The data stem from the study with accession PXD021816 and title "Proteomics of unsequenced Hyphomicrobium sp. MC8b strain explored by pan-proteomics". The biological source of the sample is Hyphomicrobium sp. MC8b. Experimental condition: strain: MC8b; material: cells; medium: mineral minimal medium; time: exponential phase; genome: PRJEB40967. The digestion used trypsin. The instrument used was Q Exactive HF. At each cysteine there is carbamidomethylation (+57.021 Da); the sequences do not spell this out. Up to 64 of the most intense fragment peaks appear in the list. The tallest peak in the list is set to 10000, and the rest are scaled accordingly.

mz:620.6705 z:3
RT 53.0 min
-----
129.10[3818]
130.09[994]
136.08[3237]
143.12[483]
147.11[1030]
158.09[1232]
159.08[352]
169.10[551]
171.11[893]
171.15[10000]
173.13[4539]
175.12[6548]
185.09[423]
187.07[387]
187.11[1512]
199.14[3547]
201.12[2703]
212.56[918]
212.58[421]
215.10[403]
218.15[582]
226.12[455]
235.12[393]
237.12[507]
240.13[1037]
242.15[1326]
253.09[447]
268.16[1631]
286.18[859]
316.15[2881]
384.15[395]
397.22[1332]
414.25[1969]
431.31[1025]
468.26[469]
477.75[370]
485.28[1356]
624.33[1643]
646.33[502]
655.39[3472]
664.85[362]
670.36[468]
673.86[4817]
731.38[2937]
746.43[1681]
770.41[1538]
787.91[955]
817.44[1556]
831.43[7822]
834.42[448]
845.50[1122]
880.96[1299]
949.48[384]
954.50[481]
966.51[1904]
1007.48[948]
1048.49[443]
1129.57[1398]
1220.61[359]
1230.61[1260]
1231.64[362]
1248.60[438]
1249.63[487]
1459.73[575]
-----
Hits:
1. VVSIDVTYGRDGIAPAAR [99%]
Calculated mass: 1858.9901 Da
Precursor mass error: -0.2 ppm
Matched intensity: 77%
Assigned peaks: [(136.08, "imm(Y)"), (143.12, "int. GI-CO"), (158.09, "y(1)-NH3"), (169.10, "int. AP"), (171.11, "int. GI"), (171.15, "a(2)"), (173.13, "int. SI-CO"), (175.12, "y(1)"), (187.11, "int. VS"), (199.14, "b(2)"), (201.12, "int. SI"), (215.10, "int. DV"), (240.13, "int. APA"), (242.15, "int. GIA"), (268.16, "b(3)-H2O"), (286.18, "b(3)"), (316.15, "int. SID"), (397.22, "y(4)-NH3"), (414.25, "y(4)"), (468.26, "y(5)-NH3"), (485.28, "y(5)"), (624.33, "y(12)²⁺"), (655.39, "y(7)"), (664.85, "y(13)-H2O²⁺"), (673.86, "y(13)²⁺"), (731.38, "y(14)²⁺"), (770.41, "y(8)"), (787.91, "y(15)²⁺"), (831.43, "y(16)²⁺"), (880.96, "y(17)²⁺"), (966.51, "y(10)-NH3"), (1129.57, "y(11)-NH3"), (1230.61, "y(12)-NH3")]